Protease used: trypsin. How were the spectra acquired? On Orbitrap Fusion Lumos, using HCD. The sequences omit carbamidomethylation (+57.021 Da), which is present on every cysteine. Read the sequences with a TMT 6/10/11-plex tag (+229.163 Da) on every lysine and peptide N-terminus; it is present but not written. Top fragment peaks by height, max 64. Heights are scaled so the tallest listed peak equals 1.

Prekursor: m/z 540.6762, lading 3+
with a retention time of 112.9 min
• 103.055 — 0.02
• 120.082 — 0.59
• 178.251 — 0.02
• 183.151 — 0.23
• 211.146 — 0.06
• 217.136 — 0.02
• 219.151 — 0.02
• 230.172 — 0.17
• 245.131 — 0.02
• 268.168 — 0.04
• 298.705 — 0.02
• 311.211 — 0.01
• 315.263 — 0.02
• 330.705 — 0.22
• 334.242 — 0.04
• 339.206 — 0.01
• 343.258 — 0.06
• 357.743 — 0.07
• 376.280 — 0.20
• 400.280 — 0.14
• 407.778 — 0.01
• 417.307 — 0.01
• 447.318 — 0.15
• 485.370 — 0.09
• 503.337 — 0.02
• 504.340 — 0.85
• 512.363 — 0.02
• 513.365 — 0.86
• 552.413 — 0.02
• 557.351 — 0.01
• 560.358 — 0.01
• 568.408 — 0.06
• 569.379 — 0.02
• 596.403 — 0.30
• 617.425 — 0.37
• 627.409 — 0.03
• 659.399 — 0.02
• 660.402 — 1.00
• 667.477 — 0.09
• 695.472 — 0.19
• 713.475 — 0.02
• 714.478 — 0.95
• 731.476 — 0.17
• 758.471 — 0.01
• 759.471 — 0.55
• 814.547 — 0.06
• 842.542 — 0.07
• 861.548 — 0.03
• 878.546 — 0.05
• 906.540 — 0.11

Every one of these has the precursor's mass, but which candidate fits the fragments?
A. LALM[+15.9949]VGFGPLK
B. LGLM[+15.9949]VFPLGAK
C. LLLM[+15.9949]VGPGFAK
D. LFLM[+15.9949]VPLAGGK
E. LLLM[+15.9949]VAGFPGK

B, LGLM[+15.9949]VFPLGAK.

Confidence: high, 99%
Peak labels: 120.08 Imm-F; 183.15 internal PL-CO; 211.15 internal PL; 217.14 internal FP-CO; 230.17 whole tag; 245.13 internal FP; 268.17 internal PLG; 315.26 a1; 339.21 internal PLGA; 343.26 b1; 357.74 y5 2+; 376.28 y1; 400.28 b2; 447.32 y2; 485.37 a3; 504.34 y3; 513.37 b3; 596.40 b4-CH4SO; 617.43 y4; 660.40 b4; 695.47 b5-CH4SO; 714.48 y5; 731.48 a5; 759.47 b5; 842.54 b6-CH4SO; 861.55 y6; 878.55 a6; 906.54 b6